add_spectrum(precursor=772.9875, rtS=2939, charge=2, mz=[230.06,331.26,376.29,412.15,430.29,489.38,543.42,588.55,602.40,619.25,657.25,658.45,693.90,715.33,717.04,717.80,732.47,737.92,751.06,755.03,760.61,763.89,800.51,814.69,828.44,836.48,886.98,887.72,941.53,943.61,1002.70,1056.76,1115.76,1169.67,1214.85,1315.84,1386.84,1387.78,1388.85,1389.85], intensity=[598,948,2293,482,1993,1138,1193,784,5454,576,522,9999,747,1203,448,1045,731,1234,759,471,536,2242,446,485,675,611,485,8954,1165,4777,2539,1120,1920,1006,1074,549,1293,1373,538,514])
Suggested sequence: [TMT6plex]-TVIDGLDLLK[TMT6plex] (confident)
Modified residues: a TMT 6/10/11-plex tag on the N-terminus and a TMT 6/10/11-plex tag on K10 | Molecular formula: C65[13C]8H127N13[15N]2O20 | Precursor mass error: +0.9 ppm | Intensity explained: 75% | Protein match: Nonsense-mediated mRNA decay factor SMG5 (SMG5, Q9UPR3) | Residues: 887-896 | Taxon: Homo sapiens | Order taken from the database: none
Fragment matches: b1 at 331.26; y1 at 376.29; b2 at 430.29; y2 at 489.38; b3 at 543.42; y3 at 602.40; b4 at 658.45; b5 at 715.33; parent-H2O^2+ at 763.89; a6 at 800.51; b6 at 828.44; y6 at 887.72; b7 at 943.61; y7 at 1002.70; b8 at 1056.76; y8 at 1115.76; b9 at 1169.67; y9 at 1214.85

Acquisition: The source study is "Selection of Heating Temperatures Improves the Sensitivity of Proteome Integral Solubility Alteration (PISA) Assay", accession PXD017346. Organism(s): Homo sapiens. Experimental condition: material: cell line lysate. Digestion enzyme: trypsin. Instrument used: Orbitrap Fusion. Fragmentation used: CID. Expect fragment mass errors of up to 0.5 m/z.